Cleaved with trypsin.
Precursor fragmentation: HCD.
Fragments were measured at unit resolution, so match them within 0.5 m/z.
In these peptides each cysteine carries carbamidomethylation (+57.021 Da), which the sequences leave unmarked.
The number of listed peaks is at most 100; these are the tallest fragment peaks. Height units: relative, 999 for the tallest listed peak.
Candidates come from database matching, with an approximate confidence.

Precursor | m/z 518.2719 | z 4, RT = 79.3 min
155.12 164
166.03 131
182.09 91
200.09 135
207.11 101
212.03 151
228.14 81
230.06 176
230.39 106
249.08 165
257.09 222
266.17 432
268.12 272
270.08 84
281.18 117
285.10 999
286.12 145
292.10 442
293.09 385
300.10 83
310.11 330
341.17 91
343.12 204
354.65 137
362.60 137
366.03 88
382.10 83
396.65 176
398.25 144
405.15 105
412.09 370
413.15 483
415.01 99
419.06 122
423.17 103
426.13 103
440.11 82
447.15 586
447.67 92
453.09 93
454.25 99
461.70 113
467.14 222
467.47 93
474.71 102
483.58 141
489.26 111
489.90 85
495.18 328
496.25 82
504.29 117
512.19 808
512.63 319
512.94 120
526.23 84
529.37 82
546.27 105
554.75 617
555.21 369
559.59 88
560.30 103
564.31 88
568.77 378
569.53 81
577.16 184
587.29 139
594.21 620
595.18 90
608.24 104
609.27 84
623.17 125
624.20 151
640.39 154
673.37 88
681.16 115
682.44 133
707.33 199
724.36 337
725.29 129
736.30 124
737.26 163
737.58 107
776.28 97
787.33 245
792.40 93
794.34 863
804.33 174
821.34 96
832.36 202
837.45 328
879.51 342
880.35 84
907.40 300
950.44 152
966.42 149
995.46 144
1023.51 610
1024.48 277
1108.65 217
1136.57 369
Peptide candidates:
  TKLEDHLEGIINIFHQY (0.99)
PTMs: none | Precursor error: +0.1 ppm | Backbone bonds with an ion: 14 of 16 | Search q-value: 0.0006 | Peptide ends: one end was not made by the enzyme | Stretches of unproven order: T1-K2, E4-D5
Fragment matches: b9^2+ 512.19, y4 594.21, b9 1023.51, y3 447.15, y2-H2O 292.10, b10^2+ 568.77, b10 1136.57, b6 724.36, y2 310.11, b7 837.45, b9 isotope 1024.48, b3 343.12, y5 707.33, b2 230.06, y6-NH3 804.33, b8 966.42, b5 587.29, b12^2+ 682.44, b6 isotope 725.29, b4-H2O 454.25, y6 821.34, y1 182.09, y4 isotope 595.18